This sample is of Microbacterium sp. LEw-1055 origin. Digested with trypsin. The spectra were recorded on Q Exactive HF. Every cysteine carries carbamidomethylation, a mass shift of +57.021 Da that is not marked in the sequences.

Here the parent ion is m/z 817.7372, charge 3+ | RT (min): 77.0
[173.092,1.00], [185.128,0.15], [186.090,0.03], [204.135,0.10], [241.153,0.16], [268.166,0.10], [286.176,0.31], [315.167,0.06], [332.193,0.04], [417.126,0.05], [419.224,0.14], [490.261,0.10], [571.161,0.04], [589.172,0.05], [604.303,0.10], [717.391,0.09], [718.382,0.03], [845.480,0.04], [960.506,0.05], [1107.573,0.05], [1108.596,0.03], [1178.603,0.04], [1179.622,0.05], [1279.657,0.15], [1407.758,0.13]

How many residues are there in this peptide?
24 residues long.

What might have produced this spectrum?
1. TALAGDDDDAVKTAFDKLNASQGK (secure, 99%)

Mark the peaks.
173.09 b2; 185.13 int(AL); 204.14 y2; 268.17 b3-18; 286.18 b3; 315.17 y3-17; 332.19 y3; 417.13 int(DDDA); 419.22 y4; 490.26 y5; 604.30 y6; 717.39 y7; 845.48 y8; 960.51 y9; 1107.57 y10; 1178.60 y11; 1279.66 y12; 1407.76 y13

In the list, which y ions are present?
y2, y3, y4, y5, y6, y7, y8, y9, y10, y11, y12 and y13.

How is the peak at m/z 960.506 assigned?
At m/z 960.506: y9, corresponding to the last 9 residues (DKLNASQGK), charge 1+.